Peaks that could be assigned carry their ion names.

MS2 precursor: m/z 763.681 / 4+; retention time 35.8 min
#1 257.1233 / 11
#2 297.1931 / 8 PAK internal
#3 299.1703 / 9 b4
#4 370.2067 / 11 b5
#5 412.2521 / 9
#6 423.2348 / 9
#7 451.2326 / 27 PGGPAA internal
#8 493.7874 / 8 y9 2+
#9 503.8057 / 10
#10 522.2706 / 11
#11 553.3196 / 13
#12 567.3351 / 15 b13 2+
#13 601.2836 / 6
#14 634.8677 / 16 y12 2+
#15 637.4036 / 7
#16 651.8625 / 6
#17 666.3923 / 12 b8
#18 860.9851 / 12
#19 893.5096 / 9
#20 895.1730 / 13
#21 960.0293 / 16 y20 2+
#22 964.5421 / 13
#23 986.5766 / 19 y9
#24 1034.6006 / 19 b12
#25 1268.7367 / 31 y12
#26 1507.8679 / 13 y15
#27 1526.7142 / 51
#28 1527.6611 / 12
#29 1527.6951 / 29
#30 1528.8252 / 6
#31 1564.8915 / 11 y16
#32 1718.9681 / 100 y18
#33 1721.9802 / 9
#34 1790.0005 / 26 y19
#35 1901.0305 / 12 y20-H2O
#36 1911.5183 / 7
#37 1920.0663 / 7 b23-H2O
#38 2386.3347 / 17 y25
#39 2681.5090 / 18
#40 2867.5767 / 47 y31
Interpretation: ALGGAPAKPTGLVEAPGGPAAPGKPMTQVLVAK
Chance of being right: 90%
Monoisotopic mass: 3050.6951 Da; Intensity explained: 62%; Bonds covered: 12 of 32; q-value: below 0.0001; Taxon: Caulobacter vibrioides

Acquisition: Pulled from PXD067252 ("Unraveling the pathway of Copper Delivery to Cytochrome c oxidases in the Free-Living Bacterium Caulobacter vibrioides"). The sample material stems from Caulobacter vibrioides NA1000. Sample conditions: strain: NA1000; material: whole cells. Proteins were digested with trypsin. The instrument in this experiment was timsTOF Pro.